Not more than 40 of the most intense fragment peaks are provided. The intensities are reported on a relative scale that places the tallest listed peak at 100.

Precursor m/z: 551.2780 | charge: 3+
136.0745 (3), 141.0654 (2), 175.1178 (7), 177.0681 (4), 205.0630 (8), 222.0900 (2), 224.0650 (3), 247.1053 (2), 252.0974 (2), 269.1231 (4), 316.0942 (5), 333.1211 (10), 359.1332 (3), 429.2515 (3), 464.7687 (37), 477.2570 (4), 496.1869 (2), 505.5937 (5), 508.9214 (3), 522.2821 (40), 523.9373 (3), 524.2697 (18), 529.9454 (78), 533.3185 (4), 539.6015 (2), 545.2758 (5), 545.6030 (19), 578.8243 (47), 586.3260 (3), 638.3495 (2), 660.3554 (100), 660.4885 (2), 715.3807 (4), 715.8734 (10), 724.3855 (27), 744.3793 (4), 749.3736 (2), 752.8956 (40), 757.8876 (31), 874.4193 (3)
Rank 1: M[Oxidation]GQYLDATNRTPIR
Assignment confidence: 0.99
Mods: oxidation on M1
Chemical formula: C69H114N22O23S
Theoretical neutral mass: 1650.8148 Da
Precursor mass error: -1.6 ppm
Intensity explained: 83%
Bonds covered: 8 of 13
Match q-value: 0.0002
Observed mass: 1650.812 Da
Residues whose order the peaks leave open: T8-I13
Ion assignments:
136.0745,immonium Y
141.0654,b2-CH4SO
175.1178,y1
177.0681,a2
205.0630,b2
269.1231,b3-CH4SO
316.0942,b3-NH3
333.1211,b3
429.2515,y7²⁺
464.7687,y8²⁺
496.1869,b4
522.2821,y9²⁺
529.9454,precursor-CH4SO³⁺
545.2758,precursor-H2O³⁺
545.6030,precursor-NH3³⁺
578.8243,y10²⁺
660.3554,y11²⁺
715.3807,y12-H2O²⁺
715.8734,y12-NH3²⁺
724.3855,y12²⁺
744.3793,y13-NH3²⁺
752.8956,y13²⁺

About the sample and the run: Species listed for the study: Yarrowia lipolytica and Rhodotorula toruloides. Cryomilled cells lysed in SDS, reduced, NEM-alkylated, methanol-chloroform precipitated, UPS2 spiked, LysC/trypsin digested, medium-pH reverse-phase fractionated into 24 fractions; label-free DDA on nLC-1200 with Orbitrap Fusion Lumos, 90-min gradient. Recorded for this sample: strain: IFO0880; material: cells; method: label-free data-dependent acquisition, Orbitrap Fusion Lumos. The sample was digested using trypsin. Peptide fragmentation: HCD.